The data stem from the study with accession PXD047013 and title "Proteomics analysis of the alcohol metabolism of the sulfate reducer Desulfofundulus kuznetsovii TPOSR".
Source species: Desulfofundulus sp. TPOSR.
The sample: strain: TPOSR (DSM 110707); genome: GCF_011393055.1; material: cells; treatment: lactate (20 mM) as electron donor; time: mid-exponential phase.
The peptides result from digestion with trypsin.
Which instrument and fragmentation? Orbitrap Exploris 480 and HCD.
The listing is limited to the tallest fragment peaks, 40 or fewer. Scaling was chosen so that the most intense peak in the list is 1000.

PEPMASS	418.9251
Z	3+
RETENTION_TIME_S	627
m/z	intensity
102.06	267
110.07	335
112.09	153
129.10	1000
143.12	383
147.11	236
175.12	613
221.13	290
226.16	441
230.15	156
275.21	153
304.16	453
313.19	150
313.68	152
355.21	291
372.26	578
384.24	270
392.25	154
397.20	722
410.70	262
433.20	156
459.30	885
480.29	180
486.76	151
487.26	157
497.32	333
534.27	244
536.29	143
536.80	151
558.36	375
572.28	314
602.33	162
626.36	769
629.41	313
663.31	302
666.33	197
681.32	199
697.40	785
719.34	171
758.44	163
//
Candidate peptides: {"QRVLEAVSPKK": 0.99}
Modifications: none
Ions assigned:
- 102.06: imm. E
- 112.09: imm. R-NH3
- 129.10: y_1-H2O
- 147.11: y_1
- 226.16: int PK
- 230.15: y_4 2+
- 275.21: y_2
- 313.19: int SPK
- 313.68: b_5 2+
- 372.26: y_3
- 384.24: b_3
- 459.30: y_4
- 480.29: b_4-NH3
- 497.32: b_4
- 558.36: y_5
- 626.36: b_5
- 629.41: y_6
- 697.40: b_6
- 758.44: y_7